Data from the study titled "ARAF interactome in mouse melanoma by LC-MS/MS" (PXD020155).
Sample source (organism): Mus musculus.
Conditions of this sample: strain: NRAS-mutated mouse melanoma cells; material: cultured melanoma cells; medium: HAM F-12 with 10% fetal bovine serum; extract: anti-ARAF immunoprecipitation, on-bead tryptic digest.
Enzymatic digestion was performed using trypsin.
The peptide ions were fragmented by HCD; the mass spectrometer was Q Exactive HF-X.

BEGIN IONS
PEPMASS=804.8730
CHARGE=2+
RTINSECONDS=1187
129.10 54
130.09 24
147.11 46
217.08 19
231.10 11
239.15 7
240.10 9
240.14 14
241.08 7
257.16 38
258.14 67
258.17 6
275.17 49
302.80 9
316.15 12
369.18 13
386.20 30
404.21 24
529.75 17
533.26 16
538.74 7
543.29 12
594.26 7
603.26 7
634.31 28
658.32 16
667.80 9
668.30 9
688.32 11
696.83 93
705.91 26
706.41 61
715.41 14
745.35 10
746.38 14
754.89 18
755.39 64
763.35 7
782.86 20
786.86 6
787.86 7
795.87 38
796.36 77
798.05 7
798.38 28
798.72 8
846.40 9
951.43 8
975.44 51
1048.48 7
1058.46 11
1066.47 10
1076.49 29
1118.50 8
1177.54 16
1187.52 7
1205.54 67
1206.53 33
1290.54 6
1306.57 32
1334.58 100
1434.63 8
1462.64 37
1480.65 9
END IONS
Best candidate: TDVARDSTETEEQK [99%]
Theoretical neutral mass: 1607.7275 Da
Intensity explained: 74%
Protein: Protein PRRC2C (Prrc2c, Q3TLH4)
Location: 835-848
Organism: Mus musculus
Precursor neutral mass: 1607.731 Da
Order taken from the database: T1-D2, A4-R5
Identified fragments: 147.11 [y1], 275.17 [y2], 404.21 [y3], 533.26 [y4], 634.31 [y5], 763.35 [y6], 951.43 [y8], 1066.47 [y9], 696.83 [y12^2+], 217.08 [b2], 316.15 [b3], 543.29 [b5], 658.32 [b6], 745.35 [b7], 846.40 [b8], 975.44 [b9], 1076.49 [b10], 538.74 [b10^2+], 1205.54 [b11], 603.26 [b11^2+], 1334.58 [b12], 667.80 [b12^2+], 1462.64 [b13], 129.10 [y1-H2O], 130.09 [y1-NH3], 257.16 [y2-H2O], 258.14 [y2-NH3], 386.20 [y3-H2O], 688.32 [y12-NH3^2+], 369.18 [b4-H2O], 529.75 [b10-H2O^2+], 1187.52 [b11-H2O], 594.26 [b11-H2O^2+], 1177.54 [a11], 1306.57 [a12], 1434.63 [a13], 795.87 [parent-H2O^2+], 796.36 [parent-NH3^2+], 231.10 [TE internal], 668.30 [b12^2+ 13C]